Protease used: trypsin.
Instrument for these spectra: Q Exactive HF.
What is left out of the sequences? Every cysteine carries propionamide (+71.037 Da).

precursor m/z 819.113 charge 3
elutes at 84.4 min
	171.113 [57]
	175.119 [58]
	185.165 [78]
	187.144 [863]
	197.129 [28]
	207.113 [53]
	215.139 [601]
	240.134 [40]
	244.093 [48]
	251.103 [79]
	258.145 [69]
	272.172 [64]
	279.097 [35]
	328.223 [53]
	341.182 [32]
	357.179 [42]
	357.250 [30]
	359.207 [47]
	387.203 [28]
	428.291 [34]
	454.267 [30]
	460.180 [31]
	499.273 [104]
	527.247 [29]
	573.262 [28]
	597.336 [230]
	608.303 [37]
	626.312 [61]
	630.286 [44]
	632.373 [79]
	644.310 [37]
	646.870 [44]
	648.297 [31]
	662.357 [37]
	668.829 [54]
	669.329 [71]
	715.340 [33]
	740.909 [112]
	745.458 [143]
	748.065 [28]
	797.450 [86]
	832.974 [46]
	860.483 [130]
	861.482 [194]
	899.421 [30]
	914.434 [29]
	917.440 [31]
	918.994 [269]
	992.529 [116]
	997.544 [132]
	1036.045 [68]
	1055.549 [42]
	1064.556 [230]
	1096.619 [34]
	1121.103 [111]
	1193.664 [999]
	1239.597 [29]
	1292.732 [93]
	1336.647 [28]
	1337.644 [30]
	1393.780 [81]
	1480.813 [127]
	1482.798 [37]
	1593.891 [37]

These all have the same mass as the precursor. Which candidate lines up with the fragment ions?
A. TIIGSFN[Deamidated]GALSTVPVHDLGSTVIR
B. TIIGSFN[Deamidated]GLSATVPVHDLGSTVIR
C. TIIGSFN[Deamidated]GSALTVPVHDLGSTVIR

Candidate A: TIIGSFN[Deamidated]GALSTVPVHDLGSTVIR.

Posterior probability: 99%
Fragment ions: 171.113 (internal-IG), 175.119 (y1), 187.144 (a2), 197.129 (b2-H2O), 215.139 (b2), 240.134 (internal-IGS-H2O), 244.093 (internal-N[Deamidated]GA), 258.145 (internal-IGS), 328.223 (b3), 357.179 (internal-N[Deamidated]GAL), 454.267 (b5-H2O), 499.273 (y9^2), 597.336 (y11^2), 632.373 (y6), 646.870 (y12^2), 740.909 (y14^2), 745.458 (y7), 797.450 (y15^2), 832.974 (y16^2), 860.483 (y8), 861.482 (y17^2), 918.994 (y18^2), 992.529 (y19^2), 997.544 (y9), 1036.045 (y20^2), 1055.549 (y21-H2O^2), 1064.556 (y21^2), 1096.619 (y10), 1121.103 (y22^2), 1193.664 (y11), 1292.732 (y12), 1393.780 (y13), 1480.813 (y14), 1593.891 (y15)